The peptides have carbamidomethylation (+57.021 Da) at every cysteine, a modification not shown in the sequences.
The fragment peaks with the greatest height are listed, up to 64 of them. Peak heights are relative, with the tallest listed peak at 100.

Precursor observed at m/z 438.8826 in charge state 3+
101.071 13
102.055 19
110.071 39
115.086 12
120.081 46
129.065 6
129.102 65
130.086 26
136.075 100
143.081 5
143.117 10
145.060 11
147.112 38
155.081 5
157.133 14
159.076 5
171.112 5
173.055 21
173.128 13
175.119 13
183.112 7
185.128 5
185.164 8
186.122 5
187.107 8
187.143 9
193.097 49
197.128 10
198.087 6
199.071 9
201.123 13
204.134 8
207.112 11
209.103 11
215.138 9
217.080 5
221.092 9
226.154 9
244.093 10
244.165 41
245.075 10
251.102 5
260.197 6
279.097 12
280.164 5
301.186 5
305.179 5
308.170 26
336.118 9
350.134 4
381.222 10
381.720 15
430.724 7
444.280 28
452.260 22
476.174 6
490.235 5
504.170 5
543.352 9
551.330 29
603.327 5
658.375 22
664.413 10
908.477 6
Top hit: DGAYDELVAHPK
Estimated probability: 99%
PTMs: none
Chemical formula: C58H87N15O20
Calculated mass: 1313.6252 Da
Error: +0.6 ppm
Intensity explained: 51%
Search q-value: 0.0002
Order not fixed by the main ion series: D1-G2, D5-E6
Identified fragments: 147.112 (y1), 244.165 (y2), 381.222 (y3), 452.260 (y4), 551.330 (y5), 664.413 (y6), 908.477 (y8), 173.055 (b2), 244.093 (b3), 129.102 (y1-H2O), 130.086 (y1-NH3), 226.154 (y2-H2O), 504.170 (b5-H2O), 145.060 (a2), 308.170 (int VAH), 350.134 (int AYD), 102.055 (E immonium), 110.071 (H immonium), 136.075 (Y immonium)

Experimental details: The proteins underwent trypsin digestion. MS/MS on Q Exactive Plus, fragmentation by HCD.